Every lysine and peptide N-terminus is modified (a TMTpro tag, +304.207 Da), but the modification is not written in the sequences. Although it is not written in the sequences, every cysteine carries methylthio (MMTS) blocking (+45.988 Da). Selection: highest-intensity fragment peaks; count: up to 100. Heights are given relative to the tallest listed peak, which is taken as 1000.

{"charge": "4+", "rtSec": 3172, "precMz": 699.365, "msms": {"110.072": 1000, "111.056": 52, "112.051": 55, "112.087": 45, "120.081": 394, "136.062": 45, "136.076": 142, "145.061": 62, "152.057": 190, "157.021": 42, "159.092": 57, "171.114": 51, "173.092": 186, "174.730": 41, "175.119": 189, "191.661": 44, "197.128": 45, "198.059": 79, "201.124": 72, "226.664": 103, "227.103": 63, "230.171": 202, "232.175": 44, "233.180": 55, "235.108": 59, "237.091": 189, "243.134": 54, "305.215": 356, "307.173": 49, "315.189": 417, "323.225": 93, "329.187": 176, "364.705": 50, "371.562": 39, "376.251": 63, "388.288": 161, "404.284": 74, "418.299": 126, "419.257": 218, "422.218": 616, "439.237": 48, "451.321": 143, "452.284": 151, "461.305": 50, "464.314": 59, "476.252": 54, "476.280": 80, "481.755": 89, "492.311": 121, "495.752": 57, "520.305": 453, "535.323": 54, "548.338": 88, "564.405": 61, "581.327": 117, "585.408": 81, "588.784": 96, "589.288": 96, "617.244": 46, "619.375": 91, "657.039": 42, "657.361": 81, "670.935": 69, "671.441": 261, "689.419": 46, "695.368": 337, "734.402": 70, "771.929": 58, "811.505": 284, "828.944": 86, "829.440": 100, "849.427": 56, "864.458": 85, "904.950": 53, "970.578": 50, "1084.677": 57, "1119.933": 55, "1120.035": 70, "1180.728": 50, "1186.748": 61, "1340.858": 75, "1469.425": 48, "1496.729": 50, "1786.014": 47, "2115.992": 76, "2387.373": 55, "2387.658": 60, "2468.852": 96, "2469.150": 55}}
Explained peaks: 110.072 [imm(H)], 112.087 [imm(R-NH3)], 120.081 [imm(F)], 175.119 [y1], 305.215 [tag ion], 329.187 [b3++], 364.705 [b4++], 419.257 [b1], 422.218 [b5++], 492.311 [a2], 495.752 [b6++], 520.305 [b2], 585.408 [y5], 588.784 [b8++], 589.288 [b8++ iso1], 657.361 [b3], 670.935 [y9++], 811.505 [y7], 1340.858 [y9]
Likeliest peptide: NTHADFADECPKPELLAIR
Assignment confidence: 0.99
Chemical formula: C110[13C]14H198N28[15N]4O36S2
Explained intensity: 42%
Bond coverage: 11 of 18
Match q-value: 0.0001
Source protein: Ran-specific GTPase-activating protein (RANBP1, P43487)
Observed mass: 2793.431 Da
Order not fixed by the main ion series: A7-D8, E9-C10, P11-K12, P13-E14, L15-I18

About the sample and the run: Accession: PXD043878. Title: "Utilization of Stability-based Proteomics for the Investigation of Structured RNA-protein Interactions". The biological material was derived from Homo sapiens. Peptides were generated by digestion with trypsin. Precursors were fragmented using HCD; instrument: Orbitrap Exploris 480.